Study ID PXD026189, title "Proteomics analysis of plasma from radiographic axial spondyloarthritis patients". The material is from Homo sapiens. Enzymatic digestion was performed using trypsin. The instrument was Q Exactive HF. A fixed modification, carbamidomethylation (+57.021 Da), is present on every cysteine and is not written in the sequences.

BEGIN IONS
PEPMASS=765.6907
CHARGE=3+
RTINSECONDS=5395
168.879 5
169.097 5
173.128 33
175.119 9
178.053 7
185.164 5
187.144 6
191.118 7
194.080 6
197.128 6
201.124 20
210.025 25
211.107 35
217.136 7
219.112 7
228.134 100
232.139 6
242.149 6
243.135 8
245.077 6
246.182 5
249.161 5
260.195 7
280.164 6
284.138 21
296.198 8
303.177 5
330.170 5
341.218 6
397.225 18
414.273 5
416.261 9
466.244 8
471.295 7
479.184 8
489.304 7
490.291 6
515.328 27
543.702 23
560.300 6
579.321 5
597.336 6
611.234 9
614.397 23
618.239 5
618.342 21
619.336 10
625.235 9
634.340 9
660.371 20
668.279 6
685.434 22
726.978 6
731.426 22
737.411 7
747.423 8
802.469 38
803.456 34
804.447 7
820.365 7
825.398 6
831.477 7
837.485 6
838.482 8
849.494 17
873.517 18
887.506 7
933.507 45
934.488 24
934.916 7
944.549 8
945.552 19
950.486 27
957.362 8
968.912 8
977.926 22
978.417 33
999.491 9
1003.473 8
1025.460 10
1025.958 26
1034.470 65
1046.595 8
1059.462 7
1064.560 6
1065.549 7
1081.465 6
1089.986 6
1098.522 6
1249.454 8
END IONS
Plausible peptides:
1) VQLSNDFDEYIMAIEQTIK with a potassium ion in place of a proton (+37.956 Da); the site is not settled	90%
From protein: Complement C3 (C3, P01024) | Protein positions: 1552-1570 | Precursor neutral mass: 2294.050 Da
Peak annotations: b2-17 211.107; b2 228.134; y2 260.195; b3 341.218; y4-18 471.295; y4 489.304; y5 618.342; y6 731.426; y7 802.469; y8 933.507; b8 957.362; y16-18^2 968.912; y16^2 977.926; y17-18^2 1025.460; y17-17^2 1025.958; y17^2 1034.470; y9 1046.595; y18-17^2 1089.986; y18^2 1098.522; b10 1249.454